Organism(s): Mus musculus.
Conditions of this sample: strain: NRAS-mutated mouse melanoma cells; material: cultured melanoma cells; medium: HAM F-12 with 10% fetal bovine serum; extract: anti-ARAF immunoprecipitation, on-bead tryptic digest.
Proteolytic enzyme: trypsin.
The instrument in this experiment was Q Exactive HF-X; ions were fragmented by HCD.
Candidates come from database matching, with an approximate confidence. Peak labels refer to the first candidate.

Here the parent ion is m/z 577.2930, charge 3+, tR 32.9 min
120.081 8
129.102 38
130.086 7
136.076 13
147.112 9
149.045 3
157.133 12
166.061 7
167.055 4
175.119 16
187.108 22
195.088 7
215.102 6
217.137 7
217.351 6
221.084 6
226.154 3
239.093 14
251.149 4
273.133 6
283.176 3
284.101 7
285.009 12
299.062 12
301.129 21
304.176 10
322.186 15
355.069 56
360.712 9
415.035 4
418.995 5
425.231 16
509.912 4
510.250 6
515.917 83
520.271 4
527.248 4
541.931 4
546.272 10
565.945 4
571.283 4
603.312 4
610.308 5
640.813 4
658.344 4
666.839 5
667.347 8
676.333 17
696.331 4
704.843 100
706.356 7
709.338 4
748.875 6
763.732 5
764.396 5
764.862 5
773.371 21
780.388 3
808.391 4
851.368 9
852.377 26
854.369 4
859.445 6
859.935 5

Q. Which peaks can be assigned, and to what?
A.
175.119 y1
360.712 y5²⁺
425.231 y6²⁺
640.813 y10²⁺
676.333 y11²⁺
704.843 y12²⁺
773.371 y13²⁺
515.917 y13³⁺
322.186 b3
696.331 y12-NH3²⁺
764.862 y13-NH3²⁺
304.176 b3-H2O
157.133 a2
571.283 prec-H2O³⁺
120.081 immonium F

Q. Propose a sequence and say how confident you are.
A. {"ALHGAQTSDEERFLR": "99%"}